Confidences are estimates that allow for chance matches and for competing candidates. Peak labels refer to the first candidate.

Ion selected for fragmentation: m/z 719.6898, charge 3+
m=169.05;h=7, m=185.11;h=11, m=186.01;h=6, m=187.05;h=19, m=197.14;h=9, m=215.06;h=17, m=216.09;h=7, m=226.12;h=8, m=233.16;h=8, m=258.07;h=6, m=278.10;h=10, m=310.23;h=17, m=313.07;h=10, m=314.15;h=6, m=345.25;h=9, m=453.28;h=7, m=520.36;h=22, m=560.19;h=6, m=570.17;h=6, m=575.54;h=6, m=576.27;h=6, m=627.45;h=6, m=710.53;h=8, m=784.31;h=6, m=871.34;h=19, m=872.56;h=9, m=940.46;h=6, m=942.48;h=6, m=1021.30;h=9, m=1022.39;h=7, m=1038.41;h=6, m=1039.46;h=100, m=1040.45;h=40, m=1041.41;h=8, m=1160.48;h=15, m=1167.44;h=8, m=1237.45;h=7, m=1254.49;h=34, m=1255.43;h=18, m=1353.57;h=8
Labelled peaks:
y1	185.11
y7	784.31
y8	871.34
y9	942.48
y10	1039.46
y10^2	520.36
y11	1167.44
y12	1254.49
y13	1353.57
b2	215.06
b11^2	560.19
y12-NH3	1237.45
b2-H2O	197.14
b3-H2O	310.23
a2	187.05
y10 M+1	1040.45
y12 M+1	1255.43
Proposed peptide: LTIFGNSAVSQPASSSNHSSR(+10)
Certainty: 99%
Error: -0.5 ppm; Share of listed intensity explained: 66%; Protein match: E3 ubiquitin-protein ligase NEDD4 (NEDD4, P46934); Measured neutral mass: 2156.048 Da; Residues the ladder does not order: L1-T2, I3-A8, S15-S20

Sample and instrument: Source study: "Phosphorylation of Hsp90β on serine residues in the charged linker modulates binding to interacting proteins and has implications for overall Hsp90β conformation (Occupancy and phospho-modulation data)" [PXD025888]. The sample derives from Homo sapiens. These spectra were measured on Orbitrap Fusion. The fragment scans are low resolution (about ±0.5 m/z).